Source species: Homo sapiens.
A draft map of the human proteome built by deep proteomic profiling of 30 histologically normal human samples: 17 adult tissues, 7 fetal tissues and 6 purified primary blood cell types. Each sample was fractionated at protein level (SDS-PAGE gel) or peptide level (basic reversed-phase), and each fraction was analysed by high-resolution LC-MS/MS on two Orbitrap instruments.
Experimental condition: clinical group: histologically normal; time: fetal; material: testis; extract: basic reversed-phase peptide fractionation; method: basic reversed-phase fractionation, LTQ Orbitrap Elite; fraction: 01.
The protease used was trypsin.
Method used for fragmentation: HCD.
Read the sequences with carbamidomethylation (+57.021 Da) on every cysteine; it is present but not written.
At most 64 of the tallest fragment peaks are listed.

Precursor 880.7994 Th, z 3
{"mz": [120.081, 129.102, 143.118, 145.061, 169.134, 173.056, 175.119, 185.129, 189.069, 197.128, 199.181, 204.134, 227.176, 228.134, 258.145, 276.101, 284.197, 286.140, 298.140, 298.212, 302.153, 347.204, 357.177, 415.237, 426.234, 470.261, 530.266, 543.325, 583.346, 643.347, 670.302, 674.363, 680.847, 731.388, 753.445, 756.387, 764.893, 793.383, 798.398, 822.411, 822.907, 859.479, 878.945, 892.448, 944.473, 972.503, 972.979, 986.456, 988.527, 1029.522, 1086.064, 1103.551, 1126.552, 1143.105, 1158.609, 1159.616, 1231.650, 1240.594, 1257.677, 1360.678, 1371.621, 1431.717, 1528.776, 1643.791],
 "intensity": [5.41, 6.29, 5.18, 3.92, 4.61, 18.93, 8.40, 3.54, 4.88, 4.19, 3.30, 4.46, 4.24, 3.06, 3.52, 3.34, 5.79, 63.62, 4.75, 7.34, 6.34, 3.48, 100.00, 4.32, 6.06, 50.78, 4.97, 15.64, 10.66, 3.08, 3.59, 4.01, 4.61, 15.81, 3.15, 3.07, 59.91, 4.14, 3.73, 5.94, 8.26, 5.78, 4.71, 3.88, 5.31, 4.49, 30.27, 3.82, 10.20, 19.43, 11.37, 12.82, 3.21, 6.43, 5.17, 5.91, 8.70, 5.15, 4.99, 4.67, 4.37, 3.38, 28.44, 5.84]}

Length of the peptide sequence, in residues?
It has 24 residues.

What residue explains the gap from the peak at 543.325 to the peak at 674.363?
The two peaks differ by 131.038; this matches methionine (M), residue mass 131.040.

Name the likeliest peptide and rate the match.
(carb)-ELAILLGMLDPAEKDEKGMPVTAR
How sure: 99%

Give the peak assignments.
b3 (357.177) | b2 (286.140) | y14 2+ (764.893) | b4 (470.261) | y18 2+ (972.979) | y14 (1528.776) | y19 2+ (1029.522) | b1 (173.056) | y7 (731.388) | y5 (543.325) | y10 (1103.551) | y20 2+ (1086.064) | b5 (583.346) | y9 (988.527) | y11 (1231.650) | y1 (175.119) | y15 2+ isotope (822.907) | internal LAI (298.212) | internal LGM (302.153) | internal PAEK (426.234) | y15 2+ (822.411) | y15 (1643.791) | internal LLG (284.197) | y8 (859.479) | y17 2+ (944.473) | internal GM (189.069) | internal PAE (298.140) | y16 2+ (878.945) | y12 (1360.678) | internal PV-CO (169.134) | y12 2+ (680.847) | internal LLGM (415.237) | internal IL (227.176) | internal PV (197.128) | y6 (674.363) | a1 (145.061) | internal PAEKDE (670.302) | internal LA (185.129) | a2 (258.145) | y3 (347.204) | y13 (1431.717) | internal IL-CO (199.181) | b7 (753.445) | y14-NH3 2+ (756.387)

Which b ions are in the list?
b1, b2, b3, b4, b5 and b7.

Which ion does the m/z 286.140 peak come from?
The ion observed at m/z 286.140 is b2. It represents the first 2 residues (EL), charge 1+.